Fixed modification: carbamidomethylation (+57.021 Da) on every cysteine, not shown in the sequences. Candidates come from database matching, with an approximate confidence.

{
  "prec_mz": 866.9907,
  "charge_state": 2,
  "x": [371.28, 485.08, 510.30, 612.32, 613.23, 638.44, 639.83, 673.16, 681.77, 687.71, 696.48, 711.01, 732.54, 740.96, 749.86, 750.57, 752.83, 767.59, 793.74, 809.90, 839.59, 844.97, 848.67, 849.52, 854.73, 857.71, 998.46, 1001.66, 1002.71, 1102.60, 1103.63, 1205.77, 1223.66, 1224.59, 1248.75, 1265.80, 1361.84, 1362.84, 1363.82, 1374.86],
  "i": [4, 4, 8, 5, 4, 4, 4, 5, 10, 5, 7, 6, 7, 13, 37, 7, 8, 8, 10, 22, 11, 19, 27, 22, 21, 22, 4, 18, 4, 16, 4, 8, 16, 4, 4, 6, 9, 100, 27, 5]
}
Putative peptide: FSK(+8)PYTFSSAVLVIR(+10)
ID confidence: confident, 99%
Also possible: -
PTMs: a heavy SILAC label on K3 and a heavy SILAC label on R15 | Error: -0.6 ppm | Cleavages seen: 9 of 14 | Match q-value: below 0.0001 | Observed mass: 1731.967 Da | Order not fixed by the main ion series: S9-V11, L12-R15
Fragment annotation: 510.30 is y4+ | 767.59 is y7+ | 854.73 is y8+ | 1001.66 is y9+ | 1102.60 is y10+ | 1265.80 is y11+ | 1362.84 is y12+ | 749.86 is y13++ | 793.74 is y14++ | 371.28 is b3+ | 732.54 is b6+ | 1223.66 is b11+ | 750.57 is y7-NH3+ | 1248.75 is y11-NH3+ | 740.96 is y13-H2O++ | 1205.77 is b11-H2O+ | 1002.71 is y9+ isotope | 1103.63 is y10+ isotope | 1224.59 is b11+ isotope | 1363.82 is y12+ isotope

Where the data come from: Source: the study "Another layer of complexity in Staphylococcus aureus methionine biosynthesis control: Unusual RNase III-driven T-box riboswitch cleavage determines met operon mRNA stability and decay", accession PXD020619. Species sampled: Staphylococcus aureus subsp. aureus str. Newman. Sample conditions: strain: Newman; material: cells; medium: chemically defined medium without methionine; treatment: methionine addition after methionine deprivation; dose: 10 mM methionine. The protease here was trypsin. Low-resolution MS/MS; allow 0.5 m/z on fragment masses.